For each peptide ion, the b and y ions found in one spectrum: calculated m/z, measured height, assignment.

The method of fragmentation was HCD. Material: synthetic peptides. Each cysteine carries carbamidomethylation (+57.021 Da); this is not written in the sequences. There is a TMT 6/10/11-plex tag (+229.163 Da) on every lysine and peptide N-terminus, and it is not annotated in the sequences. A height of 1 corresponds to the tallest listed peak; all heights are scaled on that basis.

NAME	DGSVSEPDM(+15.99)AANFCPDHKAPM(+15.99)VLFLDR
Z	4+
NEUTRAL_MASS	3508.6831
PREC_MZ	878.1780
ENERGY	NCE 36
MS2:
175.119 0.23 <y1>
290.146 0.02 <y2>
345.197 0.04 <b1>
402.219 0.02 <b2>
403.230 0.02 <y3>
489.251 0.16 <b3>
503.773 0.02 <y8(2+)>
524.636 0.02 <y11(3+)>
550.298 0.04 <y4>
588.319 0.32 <b4>
595.329 0.04 <y13(3+)>
648.673 0.03 <y14(3+)>
663.382 0.04 <y5>
675.351 0.28 <b5>
697.695 0.01 <y15(3+)>
717.921 0.03 <y10(2+)>
735.710 0.01 <y16(3+)>
759.389 0.03 <y17(3+)>
762.451 0.03 <y6>
804.394 1.00 <b6>
843.964 0.02 <y12(2+)>
892.490 0.18 <y13(2+)>
901.446 0.01 <b7>
902.773 0.03 <y21(3+)>
972.505 0.09 <y14(2+)>
1006.539 0.06 <y8>
1016.473 0.25 <b8>
1046.040 0.08 <y15(2+)>
1077.576 0.06 <y9>
1103.061 0.10 <y16(2+)>
1138.579 0.07 <y17(2+)>
1163.509 0.03 <b9>
1174.098 0.04 <y18(2+)>
1234.546 0.03 <b10>
1247.616 0.01 <y19(2+)>
1305.583 0.02 <b11>
1419.626 0.01 <b12>

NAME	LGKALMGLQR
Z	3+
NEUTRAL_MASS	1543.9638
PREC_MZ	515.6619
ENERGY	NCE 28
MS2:
175.119 0.67 <y1>
343.254 0.19 <b1>
359.207 0.07 <y6(2+)>
379.270 0.09 <b3(2+)>
414.789 0.17 <b4(2+)>
471.331 0.39 <b5(2+)>
473.283 0.10 <y4>
536.851 0.35 <b6(2+)>
565.362 1.00 <b7(2+)>
601.866 0.51 <y9(2+)>
604.324 0.11 <y5>
621.904 0.61 <b8(2+)>
685.933 0.50 <b9(2+)>
717.408 0.10 <y6>
788.445 0.10 <y7>

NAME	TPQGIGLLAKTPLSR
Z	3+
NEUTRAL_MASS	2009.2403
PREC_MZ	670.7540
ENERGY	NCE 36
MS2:
175.119 0.14 <y1>
262.151 0.02 <y2>
331.218 0.47 <b1>
465.800 0.03 <y6(2+)>
472.288 0.11 <y4>
501.319 0.06 <y7(2+)>
556.329 0.05 <b3>
557.861 0.05 <y8(2+)>
573.336 0.08 <y5>
613.351 0.11 <b4>
642.914 0.11 <y10(2+)>
699.456 0.03 <y11(2+)>
719.463 0.14 <b10(2+)>
726.435 0.05 <b5>
727.966 0.12 <y12(2+)>
769.987 0.11 <b11(2+)>
783.456 0.19 <b6>
791.996 0.08 <y13(2+)>
818.514 0.03 <b12(2+)>
840.522 1.00 <y14(2+)>
875.056 0.05 <b13(2+)>
896.540 0.12 <b7>
918.572 0.11 <b14(2+)>
930.593 0.06 <y6>
1001.630 0.11 <y7>
1009.624 0.03 <b8>
1114.715 0.08 <y8>
1227.799 0.02 <y9>
1284.820 0.09 <y10>
1454.926 0.05 <y12>
1582.984 0.02 <y13>

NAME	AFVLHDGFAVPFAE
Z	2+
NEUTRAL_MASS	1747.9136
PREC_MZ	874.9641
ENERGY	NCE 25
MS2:
366.166 0.04 <y3>
463.219 1.00 <y4>
485.271 0.04 <b7(2+)>
547.344 0.02 <b3>
558.806 0.12 <b8(2+)>
562.287 0.05 <y5>
594.324 0.68 <b9(2+)>
643.858 0.96 <b10(2+)>
660.428 0.04 <b4>
692.385 0.03 <b11(2+)>
765.919 0.13 <b12(2+)>
797.487 0.03 <b5>
801.438 0.18 <b13(2+)>
912.514 0.06 <b6>
969.536 0.03 <b7>
1116.604 0.08 <b8>
1187.641 0.12 <b9>
1286.709 0.78 <b10>

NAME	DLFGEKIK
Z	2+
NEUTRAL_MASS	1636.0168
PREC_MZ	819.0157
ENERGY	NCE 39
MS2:
345.197 1.00 <b1>
376.276 0.61 <y1>
458.281 0.48 <b2>
488.334 0.05 <y4(2+)>
489.360 0.27 <y2>
516.845 0.13 <y5(2+)>
574.839 0.16 <b6(2+)>
590.379 0.13 <y6(2+)>
605.350 0.28 <b3>
631.381 0.08 <b7(2+)>
646.921 0.59 <y7(2+)>
662.371 0.13 <b4>
791.414 0.24 <b5>
846.618 0.21 <y3>
975.660 0.05 <y4>
1032.682 0.23 <y5>
1148.672 0.18 <b6>
1179.750 0.17 <y6>
1261.756 0.09 <b7>
1292.834 0.15 <y7>

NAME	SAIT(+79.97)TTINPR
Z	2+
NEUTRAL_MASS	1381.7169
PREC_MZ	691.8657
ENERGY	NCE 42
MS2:
175.119 0.59 <y1>
272.172 0.78 <y2>
317.202 1.00 <b1>
386.215 0.17 <y3>
388.239 0.77 <b2>
499.299 0.14 <y4>
501.323 0.86 <b3>
600.346 0.12 <y5>
701.394 0.28 <y6>

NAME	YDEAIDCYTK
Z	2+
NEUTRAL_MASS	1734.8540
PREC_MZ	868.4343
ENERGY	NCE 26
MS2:
376.276 0.33 <y1>
393.234 0.26 <b1>
477.323 0.23 <y2>
508.260 0.69 <b2>
637.303 0.36 <b3>
640.387 0.13 <y3>
708.340 0.33 <b4>
800.417 1.00 <y4>
821.424 0.35 <b5>
915.444 0.44 <y5>
936.451 0.93 <b6>
1028.528 0.21 <y6>
1096.482 0.11 <b7>
1099.566 0.32 <y7>
1228.608 0.46 <y8>
1259.545 0.12 <b8>
1343.635 0.28 <y9>
1360.593 0.14 <b9>

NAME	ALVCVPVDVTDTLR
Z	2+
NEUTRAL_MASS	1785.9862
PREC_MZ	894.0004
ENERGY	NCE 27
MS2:
175.119 0.34 <y1>
288.203 0.06 <y2>
301.207 0.70 <b1>
389.251 1.00 <y3>
414.291 0.92 <b2>
504.278 0.06 <y4>
513.360 0.92 <b3>
605.325 0.06 <y5>
673.390 0.55 <b4>
704.394 0.95 <y6>
772.459 1.00 <b5>
819.421 0.07 <y7>
869.512 0.02 <b6>
968.580 0.06 <b7>
1015.542 0.73 <y9>
1083.607 0.39 <b8>
1114.610 0.13 <y10>
1182.675 0.05 <b9>
1274.641 0.33 <y11>
1283.723 0.02 <b10>
1373.709 0.19 <y12>
1398.750 0.16 <b11>
1486.793 0.14 <y13>
1612.882 0.02 <b13>

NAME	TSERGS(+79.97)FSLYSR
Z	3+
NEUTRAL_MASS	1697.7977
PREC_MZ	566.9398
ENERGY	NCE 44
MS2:
175.119 1.00 <y1>
262.151 0.21 <y2>
331.218 0.21 <b1>
352.200 0.39 <b4(2+)>
380.711 0.11 <b5(2+)>
418.250 0.29 <b2>
425.214 0.40 <y3>
538.298 0.24 <y4>
547.292 0.34 <b3>
625.330 0.39 <y5>
772.399 0.14 <y6>

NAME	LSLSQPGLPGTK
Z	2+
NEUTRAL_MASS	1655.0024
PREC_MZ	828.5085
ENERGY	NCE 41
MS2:
343.254 0.33 <b1>
376.276 0.19 <y1>
430.286 0.45 <b2>
477.323 0.08 <y2>
534.345 0.08 <y3>
543.370 0.26 <b3>
630.402 0.35 <b4>
631.398 1.00 <y4>
744.482 0.06 <y5>
758.461 0.25 <b5>
801.503 0.04 <y6>
855.514 0.02 <b6>
898.556 0.23 <y7>
912.535 0.13 <b7>
1025.619 0.04 <b8>
1026.615 0.02 <y8>
1113.646 0.01 <y9>

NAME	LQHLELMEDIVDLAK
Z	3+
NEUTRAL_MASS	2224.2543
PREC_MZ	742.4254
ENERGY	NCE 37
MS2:
304.690 0.24 <b3(2+)>
343.254 0.04 <b1>
361.232 0.19 <b4(2+)>
376.276 0.35 <y1>
425.753 1.00 <b5(2+)>
447.313 0.48 <y2>
471.313 0.17 <b2>
482.295 0.73 <b6(2+)>
547.815 0.10 <b7(2+)>
560.397 0.36 <y3>
608.372 0.31 <b3>
612.336 0.14 <b8(2+)>
669.850 0.75 <b9(2+)>
675.424 0.54 <y4>
721.456 0.14 <b4>
726.392 0.02 <b10(2+)>
774.492 0.35 <y5>
833.440 0.02 <b12(2+)>
850.498 0.20 <b5>
887.576 0.05 <y6>
963.582 0.10 <b6>
1002.603 0.06 <y7>
1094.623 0.03 <b7>
1131.646 0.04 <y8>
1223.666 0.01 <b8>
1262.686 0.01 <y9>
1338.693 0.06 <b9>

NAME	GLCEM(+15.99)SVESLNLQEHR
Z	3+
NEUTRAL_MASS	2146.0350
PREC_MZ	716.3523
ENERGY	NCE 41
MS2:
175.119 0.54 <y1>
287.192 0.10 <b1>
312.178 0.46 <y2>
400.276 0.49 <b2>
560.306 0.69 <b3>
569.279 0.24 <y4>
682.363 0.27 <y5>
689.349 1.00 <b4>
796.406 0.41 <y6>
836.384 0.19 <b5>
909.490 0.16 <y7>
923.416 0.24 <b6>
996.522 0.47 <y8>
1125.565 0.49 <y9>

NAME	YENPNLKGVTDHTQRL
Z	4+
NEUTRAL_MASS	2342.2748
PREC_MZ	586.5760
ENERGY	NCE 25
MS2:
327.688 0.54 <y5(2+)>
416.262 0.15 <y3>
435.725 0.31 <y7(2+)>
513.770 0.15 <y9(2+)>
517.309 0.46 <y4>
522.276 0.15 <b2>
569.995 0.77 <y13(3+)>
609.665 0.31 <b12(3+)>
636.319 1.00 <b3>
643.347 0.15 <b13(3+)>
654.368 0.31 <y5>
659.382 0.23 <b7(2+)>
687.893 0.38 <b8(2+)>
692.399 0.62 <y10(2+)>
737.427 0.23 <b9(2+)>
748.941 0.23 <y11(2+)>
769.395 0.15 <y6>
805.962 0.08 <y12(2+)>
845.464 0.46 <b11(2+)>
847.415 0.15 <b5>
870.443 0.46 <y7>
1026.533 0.15 <y9>

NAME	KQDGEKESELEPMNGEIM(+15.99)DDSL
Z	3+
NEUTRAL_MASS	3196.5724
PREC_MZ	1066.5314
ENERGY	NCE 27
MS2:
219.134 0.03 <y2>
415.760 0.30 <b3(2+)>
587.428 0.02 <b1>
596.223 0.09 <y5>
687.421 0.04 <b6(2+)>
709.307 0.03 <y6>
751.943 0.07 <b7(2+)>
795.459 0.03 <b8(2+)>
859.980 0.10 <b9(2+)>
895.371 0.03 <y8>
916.522 0.16 <b10(2+)>
981.043 1.00 <b11(2+)>
1009.414 0.02 <y9>
1016.578 0.02 <b5>
1029.570 0.03 <b12(2+)>
1095.090 0.14 <b13(2+)>
1152.111 0.12 <b14(2+)>
1180.622 0.04 <b15(2+)>
1237.508 0.11 <y11>
1245.143 0.19 <b16(2+)>
1301.686 0.14 <b17(2+)>
1375.203 0.02 <b18(2+)>